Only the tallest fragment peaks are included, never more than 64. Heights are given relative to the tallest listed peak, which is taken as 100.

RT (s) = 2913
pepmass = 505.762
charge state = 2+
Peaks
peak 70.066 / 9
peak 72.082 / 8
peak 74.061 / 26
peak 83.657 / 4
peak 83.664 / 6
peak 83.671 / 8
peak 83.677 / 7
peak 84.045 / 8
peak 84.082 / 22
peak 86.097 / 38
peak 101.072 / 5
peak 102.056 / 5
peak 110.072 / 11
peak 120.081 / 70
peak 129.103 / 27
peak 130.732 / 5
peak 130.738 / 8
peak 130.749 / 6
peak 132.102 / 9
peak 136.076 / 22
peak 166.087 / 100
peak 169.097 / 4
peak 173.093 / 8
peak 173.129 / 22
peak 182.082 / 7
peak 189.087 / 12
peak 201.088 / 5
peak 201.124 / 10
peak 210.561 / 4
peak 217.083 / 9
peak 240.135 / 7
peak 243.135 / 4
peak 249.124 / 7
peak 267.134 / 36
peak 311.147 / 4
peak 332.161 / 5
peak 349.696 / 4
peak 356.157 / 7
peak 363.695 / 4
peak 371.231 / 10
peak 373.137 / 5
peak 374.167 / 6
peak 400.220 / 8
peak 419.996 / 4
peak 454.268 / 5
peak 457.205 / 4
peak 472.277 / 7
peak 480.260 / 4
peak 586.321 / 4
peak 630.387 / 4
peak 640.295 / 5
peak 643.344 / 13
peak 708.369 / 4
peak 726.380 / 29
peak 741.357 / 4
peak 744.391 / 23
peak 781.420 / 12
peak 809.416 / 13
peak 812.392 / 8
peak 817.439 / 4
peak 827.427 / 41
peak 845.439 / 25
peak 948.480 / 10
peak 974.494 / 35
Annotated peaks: 166.087 y1; 267.134 y2; 640.295 y7; 371.231 b3; 472.277 b4; 586.321 b6; 643.344 b7; 744.391 b8; 845.439 b9; 249.124 y2-H2O; 240.135 b2-H2O; 454.268 b4-H2O; 726.380 b8-H2O; 363.695 b8-H2O²⁺; 827.427 b9-H2O; 817.439 a9; 243.135 internal EL; 74.061 imm T; 84.045 imm E-H2O; 84.082 imm K-NH3; 86.097 imm L/I; 102.056 imm E; 120.081 imm F
Plausible peptides:
1. KELTGGGTTF: high
Elemental formula: C44H71N11O16; Theoretical neutral mass: 1009.5080 Da; Intensity explained: 58%; Backbone bonds with an ion: 6 of 9; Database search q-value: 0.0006; Taxon: Homo sapiens; Neutral mass: 1009.509 Da

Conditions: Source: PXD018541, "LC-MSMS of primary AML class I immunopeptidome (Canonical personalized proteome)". Origin (species): Homo sapiens. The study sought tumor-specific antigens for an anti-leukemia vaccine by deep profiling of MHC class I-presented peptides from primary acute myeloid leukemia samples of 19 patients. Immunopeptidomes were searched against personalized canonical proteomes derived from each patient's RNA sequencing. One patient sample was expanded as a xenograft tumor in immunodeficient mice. Recorded for this sample: material: xenograft tumor from NSG mouse; clinical group: acute myeloid leukemia; extract: MHC class I peptides. The experiment did not involve protease digestion of the sample. Recorded on Q Exactive HF.